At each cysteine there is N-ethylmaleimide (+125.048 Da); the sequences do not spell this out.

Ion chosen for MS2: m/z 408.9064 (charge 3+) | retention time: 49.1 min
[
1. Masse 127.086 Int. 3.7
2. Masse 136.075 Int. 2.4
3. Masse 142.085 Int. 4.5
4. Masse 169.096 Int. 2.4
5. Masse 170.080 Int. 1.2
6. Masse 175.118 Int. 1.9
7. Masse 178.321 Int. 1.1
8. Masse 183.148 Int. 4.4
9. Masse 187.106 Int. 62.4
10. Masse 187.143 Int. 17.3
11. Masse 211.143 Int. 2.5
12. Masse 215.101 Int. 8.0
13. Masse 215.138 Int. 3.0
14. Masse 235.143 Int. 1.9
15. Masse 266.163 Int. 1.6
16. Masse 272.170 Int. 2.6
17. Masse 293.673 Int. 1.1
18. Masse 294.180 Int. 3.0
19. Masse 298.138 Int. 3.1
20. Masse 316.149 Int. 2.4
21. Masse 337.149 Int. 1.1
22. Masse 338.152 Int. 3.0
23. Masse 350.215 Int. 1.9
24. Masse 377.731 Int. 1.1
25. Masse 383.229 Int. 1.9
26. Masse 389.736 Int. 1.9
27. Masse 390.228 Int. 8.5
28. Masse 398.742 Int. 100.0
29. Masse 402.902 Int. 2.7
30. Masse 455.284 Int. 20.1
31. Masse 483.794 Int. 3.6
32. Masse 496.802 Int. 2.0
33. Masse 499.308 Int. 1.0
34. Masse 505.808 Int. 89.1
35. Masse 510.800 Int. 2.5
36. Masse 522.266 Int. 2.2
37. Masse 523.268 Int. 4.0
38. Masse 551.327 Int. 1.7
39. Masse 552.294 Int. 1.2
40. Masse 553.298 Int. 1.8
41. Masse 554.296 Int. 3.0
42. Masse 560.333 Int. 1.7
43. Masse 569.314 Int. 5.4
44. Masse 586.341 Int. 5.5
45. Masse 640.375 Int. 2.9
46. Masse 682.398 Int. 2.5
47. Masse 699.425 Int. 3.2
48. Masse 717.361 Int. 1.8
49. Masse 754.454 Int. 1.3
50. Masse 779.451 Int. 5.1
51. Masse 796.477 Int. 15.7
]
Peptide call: DVTLPLSARPR - secure, 99%
PTMs: none | Elemental formula: C53H93N17O16 | Theoretical neutral mass: 1223.6986 Da | Precursor error: -1.0 ppm | Intensity explained: 87% | Backbone bonds with an ion: 8 of 10
Fragment ions:
[
1. Masse 127.086 Int. 3.7 [unassigned]
2. Masse 136.075 Int. 2.4 [unassigned]
3. Masse 142.085 Int. 4.5 [unassigned]
4. Masse 169.096 Int. 2.4 [unassigned]
5. Masse 170.080 Int. 1.2 [unassigned]
6. Masse 175.118 Int. 1.9 [y1+]
7. Masse 178.321 Int. 1.1 [unassigned]
8. Masse 183.148 Int. 4.4 [internal-LP-CO]
9. Masse 187.106 Int. 62.4 [a2+]
10. Masse 187.143 Int. 17.3 [internal-TL-CO]
11. Masse 211.143 Int. 2.5 [internal-LP]
12. Masse 215.101 Int. 8.0 [b2+]
13. Masse 215.138 Int. 3.0 [internal-TL]
14. Masse 235.143 Int. 1.9 [unassigned]
15. Masse 266.163 Int. 1.6 [unassigned]
16. Masse 272.170 Int. 2.6 [y2+]
17. Masse 293.673 Int. 1.1 [y5++]
18. Masse 294.180 Int. 3.0 [unassigned]
19. Masse 298.138 Int. 3.1 [b3-H2O+]
20. Masse 316.149 Int. 2.4 [b3+]
21. Masse 337.149 Int. 1.1 [unassigned]
22. Masse 338.152 Int. 3.0 [unassigned]
23. Masse 350.215 Int. 1.9 [y6++]
24. Masse 377.731 Int. 1.1 [unassigned]
25. Masse 383.229 Int. 1.9 [unassigned]
26. Masse 389.736 Int. 1.9 [y7-H2O++]
27. Masse 390.228 Int. 8.5 [y7-NH3++]
28. Masse 398.742 Int. 100.0 [y7++]
29. Masse 402.902 Int. 2.7 [prec-H2O+++]
30. Masse 455.284 Int. 20.1 [y8++]
31. Masse 483.794 Int. 3.6 [unassigned]
32. Masse 496.802 Int. 2.0 [y9-H2O++]
33. Masse 499.308 Int. 1.0 [y4+]
34. Masse 505.808 Int. 89.1 [y9++]
35. Masse 510.800 Int. 2.5 [unassigned]
36. Masse 522.266 Int. 2.2 [unassigned]
37. Masse 523.268 Int. 4.0 [unassigned]
38. Masse 551.327 Int. 1.7 [unassigned]
39. Masse 552.294 Int. 1.2 [unassigned]
40. Masse 553.298 Int. 1.8 [unassigned]
41. Masse 554.296 Int. 3.0 [unassigned]
42. Masse 560.333 Int. 1.7 [unassigned]
43. Masse 569.314 Int. 5.4 [y5-NH3+]
44. Masse 586.341 Int. 5.5 [y5+]
45. Masse 640.375 Int. 2.9 [unassigned]
46. Masse 682.398 Int. 2.5 [y6-NH3+]
47. Masse 699.425 Int. 3.2 [y6+]
48. Masse 717.361 Int. 1.8 [unassigned]
49. Masse 754.454 Int. 1.3 [unassigned]
50. Masse 779.451 Int. 5.1 [y7-NH3+]
51. Masse 796.477 Int. 15.7 [y7+]
]

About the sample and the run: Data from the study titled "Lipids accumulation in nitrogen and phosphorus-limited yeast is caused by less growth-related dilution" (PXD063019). Organisms in this study: Yarrowia lipolytica and Rhodotorula toruloides. The sample: strain: IFO0880; material: cells; method: label-free data-dependent acquisition, Orbitrap Fusion Lumos. The digestion used trypsin. Fragmentation | HCD.